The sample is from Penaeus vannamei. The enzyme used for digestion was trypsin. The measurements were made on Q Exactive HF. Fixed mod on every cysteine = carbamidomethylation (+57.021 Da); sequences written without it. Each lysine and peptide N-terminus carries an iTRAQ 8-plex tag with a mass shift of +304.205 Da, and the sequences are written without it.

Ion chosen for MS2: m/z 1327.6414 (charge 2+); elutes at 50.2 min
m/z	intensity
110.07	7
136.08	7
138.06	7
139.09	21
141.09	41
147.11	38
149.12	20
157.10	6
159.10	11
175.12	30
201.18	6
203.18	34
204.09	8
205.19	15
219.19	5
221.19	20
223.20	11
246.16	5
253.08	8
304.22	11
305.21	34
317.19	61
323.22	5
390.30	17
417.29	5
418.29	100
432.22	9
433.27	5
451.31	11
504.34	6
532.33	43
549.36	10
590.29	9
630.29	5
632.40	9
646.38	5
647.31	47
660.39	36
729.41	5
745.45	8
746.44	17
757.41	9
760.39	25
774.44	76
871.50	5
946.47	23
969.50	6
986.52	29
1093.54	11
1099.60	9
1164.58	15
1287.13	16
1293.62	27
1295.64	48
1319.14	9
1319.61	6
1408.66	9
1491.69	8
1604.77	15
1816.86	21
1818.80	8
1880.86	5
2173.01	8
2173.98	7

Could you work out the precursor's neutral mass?
The m/z less the proton mass (1.00728), all multiplied by 2, is 2653.268 Da.

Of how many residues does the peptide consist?
It has 21 residues.

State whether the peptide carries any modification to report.
Yes, the peptide has oxidation on M8.

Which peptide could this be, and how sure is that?
INQNPDLM[Oxidation]DEAFWIGGTDAAR (confidence 99%)

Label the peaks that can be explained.
y1 at 175.12, y2 at 246.16, y3 at 317.19, b1 at 418.29, y4 at 432.22, a2 at 504.34, b2 at 532.33, y6 at 590.29, y7-NH3 at 630.29, a3 at 632.40, y7 at 647.31, b3 at 660.39, a4 at 746.44, b4-NH3 at 757.41, y8 at 760.39, b4 at 774.44, b5 at 871.50, y9 at 946.47, b6-NH3 at 969.50, b6 at 986.52, y10 at 1093.54, b7 at 1099.60, y11 at 1164.58, y12 at 1293.62, parent-CH4SO++ at 1295.64, parent-NH3++ at 1319.14, y13 at 1408.66, y14-CH4SO at 1491.69, y15-CH4SO at 1604.77, y17-CH4SO at 1816.86, y17 at 1880.86

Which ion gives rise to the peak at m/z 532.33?
Identity of m/z 532.33: b2 - the first 2 residues (IN), charge 1+.